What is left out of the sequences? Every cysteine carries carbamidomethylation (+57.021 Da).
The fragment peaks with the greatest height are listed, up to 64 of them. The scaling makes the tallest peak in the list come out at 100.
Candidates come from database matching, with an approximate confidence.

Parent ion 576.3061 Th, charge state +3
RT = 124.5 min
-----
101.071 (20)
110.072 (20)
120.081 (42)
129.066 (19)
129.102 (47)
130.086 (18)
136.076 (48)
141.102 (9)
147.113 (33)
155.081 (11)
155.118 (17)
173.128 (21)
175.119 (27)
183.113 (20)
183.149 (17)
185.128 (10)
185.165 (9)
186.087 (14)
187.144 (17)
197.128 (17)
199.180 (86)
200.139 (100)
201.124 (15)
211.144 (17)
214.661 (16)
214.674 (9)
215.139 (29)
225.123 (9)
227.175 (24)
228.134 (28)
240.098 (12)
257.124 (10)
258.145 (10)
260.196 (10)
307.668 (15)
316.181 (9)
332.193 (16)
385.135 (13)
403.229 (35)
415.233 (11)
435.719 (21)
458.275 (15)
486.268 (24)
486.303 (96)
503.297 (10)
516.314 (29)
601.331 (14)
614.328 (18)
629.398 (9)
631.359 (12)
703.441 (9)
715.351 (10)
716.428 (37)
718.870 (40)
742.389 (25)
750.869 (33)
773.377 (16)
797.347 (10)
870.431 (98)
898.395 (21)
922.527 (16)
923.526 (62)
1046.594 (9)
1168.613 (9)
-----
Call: LIANM(+15.99)TDTISLIAGQK + a sodium ion in place of a proton (+21.982 Da) (site open) - 90%
Precursor neutral mass: 1725.896 Da
Fragment annotation: 147.11 = y(1), 332.19 = y(3), 403.23 = y(4), 516.31 = y(5), 629.40 = y(6), 716.43 = y(7), 1168.61 = y(11), 715.35 = y(13)++, 750.87 = y(14)++, 227.18 = b(2), 797.35 = b(7), 898.40 = b(8), 129.10 = y(1)-H2O, 130.09 = y(1)-NH3, 258.15 = y(2)-NH3, 718.87 = y(14)-CH4SO++, 199.18 = a(2), 257.12 = int(AGQ), 101.07 = imm Q

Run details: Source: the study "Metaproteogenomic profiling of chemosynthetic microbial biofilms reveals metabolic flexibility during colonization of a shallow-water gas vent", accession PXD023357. Recorded for this sample: organism: microbial mat metagenome (Epsilon- and Gammaproteobacteria); material: filamentous microbial biofilm; setting: shallow-water marine gas vent, about 3 m depth; extract: total protein, Laemmli buffer and urea, in-gel trypsin digest; method: label-free nanoLC-MS/MS, C18, Q Exactive HF, data-dependent acquisition. Digestion was done with trypsin.